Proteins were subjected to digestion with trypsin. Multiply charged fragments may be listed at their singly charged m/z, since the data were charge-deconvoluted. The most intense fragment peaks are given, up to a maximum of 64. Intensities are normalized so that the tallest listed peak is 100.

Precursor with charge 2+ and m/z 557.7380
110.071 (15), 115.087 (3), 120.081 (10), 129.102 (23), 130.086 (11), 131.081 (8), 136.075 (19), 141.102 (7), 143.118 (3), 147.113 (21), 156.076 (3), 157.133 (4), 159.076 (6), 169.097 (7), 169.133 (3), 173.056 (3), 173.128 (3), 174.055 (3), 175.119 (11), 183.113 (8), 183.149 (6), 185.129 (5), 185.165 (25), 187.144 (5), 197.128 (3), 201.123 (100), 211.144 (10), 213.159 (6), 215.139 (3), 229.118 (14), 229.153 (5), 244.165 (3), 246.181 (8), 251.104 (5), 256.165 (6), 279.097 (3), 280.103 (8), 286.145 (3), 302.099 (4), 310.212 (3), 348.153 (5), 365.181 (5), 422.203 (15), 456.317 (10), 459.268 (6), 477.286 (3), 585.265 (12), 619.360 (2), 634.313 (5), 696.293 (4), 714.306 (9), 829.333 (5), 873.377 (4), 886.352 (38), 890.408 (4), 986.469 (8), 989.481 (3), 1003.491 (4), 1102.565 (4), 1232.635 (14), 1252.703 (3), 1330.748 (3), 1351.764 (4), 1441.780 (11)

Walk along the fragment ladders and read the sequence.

From precursor m/z 557.7380 and charge 2+, the neutral mass comes to 1113.461 Da.

y series read C-terminus first; origin at water plus a proton (19.018):
y1 147.113: +128.095 = K
y 365.181: +218.068 = a gap, perhaps A + M(+15.99), or M + S
y 422.203: +57.022 = G
y 585.265: +163.062 = Y
y 714.306: +129.041 = E
y 829.333: +115.027 = D
y 886.352: +57.019 = G
From the last y ion to the intact peptide (MH+): 228.12 = a gap, perhaps D + L/I, or E + V

The steps fix <gap 228.12>GDEYG<gap 218.068>K, where a mass stands for residues that they leave open.

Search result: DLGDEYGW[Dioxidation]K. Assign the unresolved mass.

228.12 = DL (calculated 228.111)
218.068 = W[Dioxidation] (calculated 218.069)
The whole peptide comes to 1113.461 Da, against 1113.461 measured.

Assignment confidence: 0.90
Annotation:
  201.123 a2
  886.352 y7
  129.102 y1-H2O
  147.113 y1
  136.075 immonium Y
  422.203 y3
  229.118 b2
  585.265 y4
  130.086 y1-NH3
  714.306 y5
  348.153 y2-NH3
  365.181 y2
  829.333 y6
  696.293 y5-H2O
  302.099 internal GDE
  173.056 internal GD